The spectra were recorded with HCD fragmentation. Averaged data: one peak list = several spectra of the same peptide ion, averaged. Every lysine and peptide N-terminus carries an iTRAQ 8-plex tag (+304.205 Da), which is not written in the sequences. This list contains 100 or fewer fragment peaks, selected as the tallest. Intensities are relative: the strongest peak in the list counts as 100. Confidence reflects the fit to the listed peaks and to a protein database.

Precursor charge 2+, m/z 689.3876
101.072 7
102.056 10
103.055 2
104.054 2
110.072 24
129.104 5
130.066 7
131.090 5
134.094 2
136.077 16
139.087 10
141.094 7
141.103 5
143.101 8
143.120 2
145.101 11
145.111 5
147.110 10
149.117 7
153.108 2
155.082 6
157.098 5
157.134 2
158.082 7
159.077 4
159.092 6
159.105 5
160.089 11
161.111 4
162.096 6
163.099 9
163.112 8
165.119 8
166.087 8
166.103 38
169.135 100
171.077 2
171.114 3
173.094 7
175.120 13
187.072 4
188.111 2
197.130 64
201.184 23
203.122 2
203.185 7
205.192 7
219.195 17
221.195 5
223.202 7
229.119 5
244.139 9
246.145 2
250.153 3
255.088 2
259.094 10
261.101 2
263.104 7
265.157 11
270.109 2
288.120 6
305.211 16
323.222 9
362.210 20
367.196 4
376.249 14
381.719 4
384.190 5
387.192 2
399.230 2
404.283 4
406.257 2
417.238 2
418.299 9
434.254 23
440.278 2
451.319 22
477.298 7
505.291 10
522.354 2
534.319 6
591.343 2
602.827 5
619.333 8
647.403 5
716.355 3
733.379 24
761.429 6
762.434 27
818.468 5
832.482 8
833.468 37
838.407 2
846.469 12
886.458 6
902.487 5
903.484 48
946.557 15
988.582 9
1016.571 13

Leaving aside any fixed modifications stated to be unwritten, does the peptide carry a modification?
No, there is none to report.

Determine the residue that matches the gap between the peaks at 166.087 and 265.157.
A residue mass of 99.068, that of valine (V), matches the observed gap of 99.070.

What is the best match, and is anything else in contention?
- EANNLGIPVF (confidence 99%)

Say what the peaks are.
102.06 imm. E, 166.09 y1, 265.16 y2, 305.21 tag ion, 362.21 y3, 406.26 a1, 434.25 b1, 477.30 a2, 505.29 b2, 591.34 a3, 619.33 b3, 716.36 b4-NH3, 733.38 b4, 818.47 a5, 846.47 b5, 886.46 b6-NH3, 903.48 b6, 988.58 a7, 1016.57 b7

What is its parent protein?
Small ribosomal subunit protein uS2 (rpsB, P0A7V0), residues 175 to 184.

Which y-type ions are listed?
y1, y2 and y3.

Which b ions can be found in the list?
b1, b2, b3, b4, b5, b6 and b7.

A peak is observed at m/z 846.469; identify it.
At m/z 846.469 the ion is b5, which denotes the first 5 residues (EANNL), charge 1+.